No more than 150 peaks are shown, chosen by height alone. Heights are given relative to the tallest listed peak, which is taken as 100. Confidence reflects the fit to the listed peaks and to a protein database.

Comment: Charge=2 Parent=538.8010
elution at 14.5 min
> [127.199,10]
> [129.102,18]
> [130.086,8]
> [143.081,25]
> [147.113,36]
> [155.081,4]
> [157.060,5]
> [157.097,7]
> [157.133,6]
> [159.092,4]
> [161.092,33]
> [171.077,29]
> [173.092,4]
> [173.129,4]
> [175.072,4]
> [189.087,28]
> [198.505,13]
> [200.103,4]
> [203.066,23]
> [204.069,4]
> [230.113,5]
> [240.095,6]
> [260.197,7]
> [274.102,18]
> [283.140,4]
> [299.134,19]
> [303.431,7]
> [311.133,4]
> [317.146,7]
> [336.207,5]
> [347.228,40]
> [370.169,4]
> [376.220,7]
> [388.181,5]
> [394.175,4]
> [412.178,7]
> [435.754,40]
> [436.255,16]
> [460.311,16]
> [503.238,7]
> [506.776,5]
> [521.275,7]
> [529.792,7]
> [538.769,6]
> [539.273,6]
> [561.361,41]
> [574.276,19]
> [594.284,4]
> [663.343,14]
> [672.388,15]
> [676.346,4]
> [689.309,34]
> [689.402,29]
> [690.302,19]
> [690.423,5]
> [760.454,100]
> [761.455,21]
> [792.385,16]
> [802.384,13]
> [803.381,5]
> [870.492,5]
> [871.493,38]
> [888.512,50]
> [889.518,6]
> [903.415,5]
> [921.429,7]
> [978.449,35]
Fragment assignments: 129.102 y1-H2O, 130.086 y1-NH3, 147.113 y1, 161.092 a2, 171.077 b2-H2O, 189.087 b2, 200.103 QA internal, 230.113 TQ internal, 260.197 y2, 299.134 b3-H2O, 317.146 b3, 336.207 y6-H2O²⁺, 347.228 y3, 370.169 b4-H2O, 388.181 b4, 435.754 y8-H2O²⁺, 436.255 y8-H2O²⁺ iso1, 460.311 y4, 529.792 parent-H2O²⁺, 561.361 y5, 672.388 y6-NH3, 760.454 y7, 761.455 y7 iso1, 871.493 y8-NH3, 888.512 y8, 889.518 y8 iso1
Proposed peptides: {"STQAQTLSLK": 0.99}
Modifications: none | Elemental formula: C45H81N13O17 | Backbone bonds with an ion: 8 of 9 | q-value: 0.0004 | From protein: Citrate synthase (cs, A0A2B4SN84) | Residues: 33-42 | Protein's organism: Stylophora pistillata | Measured neutral mass: 1075.587 Da | Cleavage: one end was not made by the enzyme | Residues whose order the peaks leave open: S1-T2

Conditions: Enzyme used for proteolysis: trypsin. Fragmentation technique: HCD.